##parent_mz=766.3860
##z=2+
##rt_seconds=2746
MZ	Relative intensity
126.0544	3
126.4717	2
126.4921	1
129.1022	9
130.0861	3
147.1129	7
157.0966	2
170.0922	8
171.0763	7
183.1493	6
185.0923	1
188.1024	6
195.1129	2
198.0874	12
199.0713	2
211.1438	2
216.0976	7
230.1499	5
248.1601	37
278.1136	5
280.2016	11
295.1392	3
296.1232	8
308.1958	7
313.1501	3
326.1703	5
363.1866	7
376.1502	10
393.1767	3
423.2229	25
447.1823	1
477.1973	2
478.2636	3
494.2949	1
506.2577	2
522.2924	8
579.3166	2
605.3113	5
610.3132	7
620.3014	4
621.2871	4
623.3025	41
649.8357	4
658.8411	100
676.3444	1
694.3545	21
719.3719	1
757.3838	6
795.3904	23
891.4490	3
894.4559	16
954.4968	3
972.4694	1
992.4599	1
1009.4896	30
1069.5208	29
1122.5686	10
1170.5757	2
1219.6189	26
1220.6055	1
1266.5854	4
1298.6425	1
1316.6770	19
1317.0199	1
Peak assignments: 147.1129 -> y1 +K, 248.1601 -> y2 +T, 363.1866 -> y3 +D, 623.3025 -> y5 +PY, 795.3904 -> y7 +TA, 894.4559 -> y8 +V, 1009.4896 -> y9 +D, 1122.5686 -> y10 +I, 1219.6189 -> y11 +P, 610.3132 -> y11^2, 1316.6770 -> y12 +P, 658.8411 -> y12^2, 216.0976 -> b2 +QS, 313.1501 -> b3 +P, 129.1022 -> y1-H2O, 130.0861 -> y1-NH3, 230.1499 -> y2-H2O, 992.4599 -> y9-NH3, 649.8357 -> y12-H2O^2, 198.0874 -> b2-H2O, 199.0713 -> b2-NH3, 295.1392 -> b3-H2O, 296.1232 -> b3-NH3, 393.1767 -> b4-NH3, 506.2577 -> b5-NH3, 620.3014 -> b6-H2O, 621.2871 -> b6-NH3, 719.3719 -> b7-H2O, 891.4490 -> b9-H2O, 188.1024 -> a2, 757.3838 -> p-H2O^2, 157.0966 -> internal-SP-CO, 183.1493 -> internal-PI-CO, 185.0923 -> internal-SP, 195.1129 -> internal-PP, 211.1438 -> internal-PI, 308.1958 -> internal-PPI, 326.1703 -> internal-PID, 376.1502 -> internal-PYD, 423.2229 -> internal-PPID, 477.1973 -> internal-PYDT, 522.2924 -> internal-PPIDV
Potential peptides:
* QSPPIDVTAPYDTK [0.99]
Monoisotopic mass: 1530.7566 Da | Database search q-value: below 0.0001 | Observed mass: 1530.757 Da | Residues the ladder does not order: Q1-S2, T8-A9, P10-Y11

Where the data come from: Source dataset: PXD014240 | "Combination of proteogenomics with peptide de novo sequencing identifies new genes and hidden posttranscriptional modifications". Organism(s): Sordaria macrospora. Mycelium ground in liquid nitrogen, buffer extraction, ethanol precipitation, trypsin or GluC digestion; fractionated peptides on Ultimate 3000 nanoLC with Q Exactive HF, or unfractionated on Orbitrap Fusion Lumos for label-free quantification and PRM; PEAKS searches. Experimental condition: strain: R19027 (wild type); genotype: wild type; genome: PRJNA391581; material: mycelium; time: 7 days; medium: BMM liquid medium; method: trypsin digestion, pH 8. Digestion enzyme: trypsin.